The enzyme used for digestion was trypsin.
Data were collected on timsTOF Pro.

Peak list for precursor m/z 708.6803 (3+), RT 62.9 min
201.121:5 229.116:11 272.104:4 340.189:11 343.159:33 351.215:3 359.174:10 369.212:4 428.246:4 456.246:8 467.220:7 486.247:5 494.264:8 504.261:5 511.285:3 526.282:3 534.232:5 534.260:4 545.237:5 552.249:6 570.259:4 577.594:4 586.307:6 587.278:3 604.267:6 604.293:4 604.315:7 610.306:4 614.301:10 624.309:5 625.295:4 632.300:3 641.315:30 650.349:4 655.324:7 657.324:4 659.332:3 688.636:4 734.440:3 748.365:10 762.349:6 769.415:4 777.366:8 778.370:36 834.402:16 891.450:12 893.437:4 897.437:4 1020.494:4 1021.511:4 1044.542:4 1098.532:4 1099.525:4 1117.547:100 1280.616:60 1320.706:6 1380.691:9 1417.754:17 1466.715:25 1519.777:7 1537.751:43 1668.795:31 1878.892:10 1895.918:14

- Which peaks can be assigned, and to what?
  a2	201.121
b2	229.116
int. PEL	340.189
b3	343.159
int. NLM	359.174
a4	428.246
b4	456.246
y4-H2O	486.247
y4	504.261
b5-NH3	570.259
b5	587.278
int. PELHH	614.301
y10-NH3 2+	632.300
y5	641.315
int. PELHHY	777.366
y6	778.370
y7	891.450
y8	1020.494
y9-H2O	1099.525
y9	1117.547
y10	1280.616
y12	1466.715
y13	1537.751
y14	1668.795
y16-NH3	1878.892
y16	1895.918

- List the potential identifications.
  - DINLMASVYPELHHYGHK (firm, 99%)

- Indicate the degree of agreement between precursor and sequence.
  Compared with the calculated m/z (708.6826), the error amounts to -3.2 ppm.

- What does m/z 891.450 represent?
  m/z 891.450 is assigned as y7, that is, the last 7 residues (LHHYGHK), charge 1+.

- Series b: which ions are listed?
  b2, b3, b4 and b5.

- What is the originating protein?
  Alpha-2-macroglobulin-P isoform X1 (LOC109104206, A0A9Q9Y0H9, Cyprinus carpio), residues 418 to 435 (shared; other genes: 6).